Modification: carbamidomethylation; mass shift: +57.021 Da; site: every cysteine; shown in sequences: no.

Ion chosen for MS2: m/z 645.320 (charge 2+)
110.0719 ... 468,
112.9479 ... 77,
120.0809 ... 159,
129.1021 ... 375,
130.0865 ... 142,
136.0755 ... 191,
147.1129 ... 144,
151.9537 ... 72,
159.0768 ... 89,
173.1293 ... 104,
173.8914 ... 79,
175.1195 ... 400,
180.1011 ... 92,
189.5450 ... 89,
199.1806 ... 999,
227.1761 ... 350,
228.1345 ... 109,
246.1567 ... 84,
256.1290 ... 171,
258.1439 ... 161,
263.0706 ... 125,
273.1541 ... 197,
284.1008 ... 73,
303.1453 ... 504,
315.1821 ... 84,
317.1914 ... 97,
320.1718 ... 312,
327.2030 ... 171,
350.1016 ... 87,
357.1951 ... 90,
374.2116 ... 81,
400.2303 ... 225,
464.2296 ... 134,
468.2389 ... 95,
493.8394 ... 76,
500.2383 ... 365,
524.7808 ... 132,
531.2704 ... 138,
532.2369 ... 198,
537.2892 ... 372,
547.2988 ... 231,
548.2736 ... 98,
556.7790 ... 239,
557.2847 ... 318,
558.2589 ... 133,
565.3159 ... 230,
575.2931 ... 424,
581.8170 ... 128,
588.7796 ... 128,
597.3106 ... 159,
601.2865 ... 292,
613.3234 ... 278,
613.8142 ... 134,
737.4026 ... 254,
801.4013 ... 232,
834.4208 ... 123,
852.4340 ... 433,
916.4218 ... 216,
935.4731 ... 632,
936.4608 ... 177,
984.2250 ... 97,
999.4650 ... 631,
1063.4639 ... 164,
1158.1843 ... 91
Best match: LIM[Oxidation]DSLHM[Oxidation]AAR (99%)
Chemical formula: C53H92N16O17S2
Theoretical neutral mass: 1288.6268 Da
Share of listed intensity explained: 52%
Bonds covered: 9 of 10
Protein: Mitofusin-2 (MFN2, O95140)
Measured neutral mass: 1288.625 Da
Order taken from the database: S5-L6
What each peak is: 175.1195 y_1; 246.1567 y_2; 317.1914 y_3; 464.2296 y_4; 601.2865 y_5; 801.4013 y_7; 916.4218 y_8; 1063.4639 y_9; 532.2369 y_9(2+); 588.7796 y_10(2+); 227.1761 b_2; 374.2116 b_3; 558.2589 b_10(2+); 400.2303 y_4-CH4SO; 537.2892 y_5-CH4SO; 737.4026 y_7-CH4SO; 852.4340 y_8-CH4SO; 999.4650 y_9-CH4SO; 500.2383 y_9-CH4SO(2+); 556.7790 y_10-CH4SO(2+); 199.1806 a_2; 613.3234 p-CH4SO(2+); 350.1016 internal-M[Oxidation]DS; 110.0719 immonium H; 557.2847 y_10-CH4SO(2+)+i

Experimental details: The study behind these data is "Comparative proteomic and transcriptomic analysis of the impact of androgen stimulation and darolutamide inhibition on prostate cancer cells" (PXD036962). Source species: Homo sapiens. Digestion: trypsin. Setup: Q Exactive Plus, HCD.